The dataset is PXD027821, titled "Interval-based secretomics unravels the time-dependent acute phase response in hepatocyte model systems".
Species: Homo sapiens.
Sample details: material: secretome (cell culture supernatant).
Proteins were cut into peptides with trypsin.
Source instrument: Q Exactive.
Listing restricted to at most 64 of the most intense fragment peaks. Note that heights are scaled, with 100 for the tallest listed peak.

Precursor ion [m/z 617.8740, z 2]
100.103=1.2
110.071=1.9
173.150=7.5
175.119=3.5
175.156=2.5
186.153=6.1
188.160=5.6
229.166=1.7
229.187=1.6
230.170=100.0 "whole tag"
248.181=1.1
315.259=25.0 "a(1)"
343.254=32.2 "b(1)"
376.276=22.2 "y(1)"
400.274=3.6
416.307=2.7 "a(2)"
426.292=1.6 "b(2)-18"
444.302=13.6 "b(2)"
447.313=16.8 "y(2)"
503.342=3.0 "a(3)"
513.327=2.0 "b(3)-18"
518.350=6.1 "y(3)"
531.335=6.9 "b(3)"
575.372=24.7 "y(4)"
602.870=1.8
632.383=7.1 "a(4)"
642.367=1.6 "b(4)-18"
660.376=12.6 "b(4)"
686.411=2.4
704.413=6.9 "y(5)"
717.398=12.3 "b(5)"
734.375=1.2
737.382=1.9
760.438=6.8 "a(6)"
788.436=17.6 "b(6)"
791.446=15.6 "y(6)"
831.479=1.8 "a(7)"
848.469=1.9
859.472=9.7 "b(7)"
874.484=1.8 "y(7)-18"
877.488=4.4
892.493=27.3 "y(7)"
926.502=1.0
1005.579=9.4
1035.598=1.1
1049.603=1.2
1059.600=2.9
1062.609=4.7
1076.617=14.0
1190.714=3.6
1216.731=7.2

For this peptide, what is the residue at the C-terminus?
Lysine, K.

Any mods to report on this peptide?
Yes, it is modified: a TMT 6/10/11-plex tag on the N-terminus and a TMT 6/10/11-plex tag on K8.

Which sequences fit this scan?
- (+229.16)-LTSEGAAK(+229.16)	99%